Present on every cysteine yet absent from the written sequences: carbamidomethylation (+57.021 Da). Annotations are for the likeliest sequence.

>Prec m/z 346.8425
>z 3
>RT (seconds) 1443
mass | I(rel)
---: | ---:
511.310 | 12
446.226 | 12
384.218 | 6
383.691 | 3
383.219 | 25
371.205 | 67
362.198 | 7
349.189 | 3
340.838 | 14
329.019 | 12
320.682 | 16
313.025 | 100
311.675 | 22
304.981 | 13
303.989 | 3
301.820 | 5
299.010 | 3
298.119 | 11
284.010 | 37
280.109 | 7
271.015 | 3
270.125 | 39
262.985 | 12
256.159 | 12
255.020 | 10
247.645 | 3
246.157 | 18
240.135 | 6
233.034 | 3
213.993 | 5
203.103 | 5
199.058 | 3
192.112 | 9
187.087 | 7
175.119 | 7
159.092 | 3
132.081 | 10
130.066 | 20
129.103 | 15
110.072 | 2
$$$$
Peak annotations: imm. H = 110.072, imm. W = 159.092, y1 = 175.119, y3++ = 192.112, y2 = 246.157, y4-NH3++ = 247.645, y4++ = 256.159, a2 = 270.125, b2-H2O = 280.109, b2 = 298.119, y5-H2O++ = 311.675, y5++ = 320.682, precursor-H2O+++ = 340.838, y6-H2O++ = 362.198, y6++ = 371.205, y3 = 383.219, y4 = 511.310
Peptide candidates:
#1 [-17.0265]-QWTEKHAR 0.99
Order taken from the database: Q1-W2

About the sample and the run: This one is from Homo sapiens. Protease used: trypsin. The spectra were recorded with HCD fragmentation.